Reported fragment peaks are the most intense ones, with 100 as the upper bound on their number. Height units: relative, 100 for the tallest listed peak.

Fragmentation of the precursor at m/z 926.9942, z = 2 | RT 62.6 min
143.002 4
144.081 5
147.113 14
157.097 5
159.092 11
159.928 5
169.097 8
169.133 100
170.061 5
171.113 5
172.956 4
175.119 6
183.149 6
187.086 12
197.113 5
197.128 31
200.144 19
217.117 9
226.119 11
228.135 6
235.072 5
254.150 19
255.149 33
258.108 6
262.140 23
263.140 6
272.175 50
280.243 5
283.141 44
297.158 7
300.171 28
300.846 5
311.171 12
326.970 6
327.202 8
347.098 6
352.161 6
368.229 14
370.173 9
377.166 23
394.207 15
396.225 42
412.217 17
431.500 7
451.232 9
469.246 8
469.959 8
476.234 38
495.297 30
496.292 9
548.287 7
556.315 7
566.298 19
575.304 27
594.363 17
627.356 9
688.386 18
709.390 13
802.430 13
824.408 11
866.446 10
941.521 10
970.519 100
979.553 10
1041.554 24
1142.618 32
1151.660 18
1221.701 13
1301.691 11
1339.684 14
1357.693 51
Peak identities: 147.113 [y1 +K], 262.140 [y2 +D], 377.166 [y3 +D], 476.234 [y4 +V], 575.304 [y5 +V], 688.386 [y6 +L], 802.430 [y7 +N], 970.519 [y9 +PA], 1041.554 [y10 +A], 1357.693 [y14], 300.171 [b2 +WL], 496.292 [b4 +PV], 1339.684 [y14-18], 272.175 [a2], 254.150 [int. PVG], 283.141 [int. PAN], 311.171 [int. PVGG], 327.202 [int. NLV], 396.225 [int. PANL], 412.217 [int. PVGGT], 594.363 [int. PANLVV], 159.092 [immonium W]
Proposed sequence: WLPVGGTTAPANLVVDDK
Assignment confidence: 99%
Modifications: none
Elemental formula: C84H133N21O26
Calculated mass: 1851.9731 Da
Bonds covered: 11 of 17
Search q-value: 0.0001

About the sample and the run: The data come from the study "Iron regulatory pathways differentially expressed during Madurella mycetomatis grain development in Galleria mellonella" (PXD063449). Species of origin: Madurella mycetomatis. The sample: strain: MM55; material: mycelia; treatment: iron limitation; time: 7 days; medium: iron-deplete yeast nitrogen base with glucose and glutamine, pH 6.5; extract: SDS lysate, FASP tryptic digest. The protein sample was treated with trypsin for digestion. Measured on Q Exactive (HCD).